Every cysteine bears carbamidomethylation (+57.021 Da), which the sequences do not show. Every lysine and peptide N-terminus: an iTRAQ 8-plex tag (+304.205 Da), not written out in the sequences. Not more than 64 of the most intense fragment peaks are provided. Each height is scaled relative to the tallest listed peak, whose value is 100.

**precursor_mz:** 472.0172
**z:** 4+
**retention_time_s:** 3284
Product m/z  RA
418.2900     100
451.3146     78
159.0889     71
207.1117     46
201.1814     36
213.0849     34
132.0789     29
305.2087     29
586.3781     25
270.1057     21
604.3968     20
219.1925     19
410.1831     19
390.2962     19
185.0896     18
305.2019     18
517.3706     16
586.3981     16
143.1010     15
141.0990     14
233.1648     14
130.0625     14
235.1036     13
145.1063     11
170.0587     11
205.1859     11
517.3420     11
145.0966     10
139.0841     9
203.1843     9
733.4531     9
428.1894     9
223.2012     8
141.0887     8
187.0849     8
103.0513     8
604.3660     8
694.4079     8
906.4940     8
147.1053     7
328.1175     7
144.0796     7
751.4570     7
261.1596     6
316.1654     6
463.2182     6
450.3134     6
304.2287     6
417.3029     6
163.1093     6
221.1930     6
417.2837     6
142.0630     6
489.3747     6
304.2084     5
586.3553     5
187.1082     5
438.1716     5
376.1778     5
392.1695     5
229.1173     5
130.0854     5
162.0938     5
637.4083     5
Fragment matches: 451.3146 y1, 637.4083 y2, 694.4079 y3, 906.4940 y5, 418.2900 b1, 517.3706 b2, 604.3968 b3, 751.4570 b4, 586.3781 b3-H2O, 733.4531 b4-H2O, 390.2962 a1, 489.3747 a2, 270.1057 int PDG, 328.1175 int DPD, 376.1778 int FLD, 463.2182 int SFLD, 159.0889 imm W, 305.2087 whole tag
Possible identities:
* IVSFLDPDGWK (99%)
Modified residues: only the fixed ones
Calculated monoisotopic mass: 1884.0607 Da
Share of listed intensity explained: 45%
Backbone bonds with an ion: 8 of 10
From protein: Lactoylglutathione lyase (Ahy_A04g021207, A0A445DJL0)
Organism: Arachis hypogaea

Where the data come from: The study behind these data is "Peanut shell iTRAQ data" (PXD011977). Origin (species): Arachis hypogaea. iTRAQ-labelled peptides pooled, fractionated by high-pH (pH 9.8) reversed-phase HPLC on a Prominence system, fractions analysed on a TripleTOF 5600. Sample conditions: run type: fraction series; material: shell; extract: high-pH reversed-phase peptide fraction; itraq channels: mixed treatment conditions. Protein cleavage by trypsin. The instrument used was TripleTOF 5600.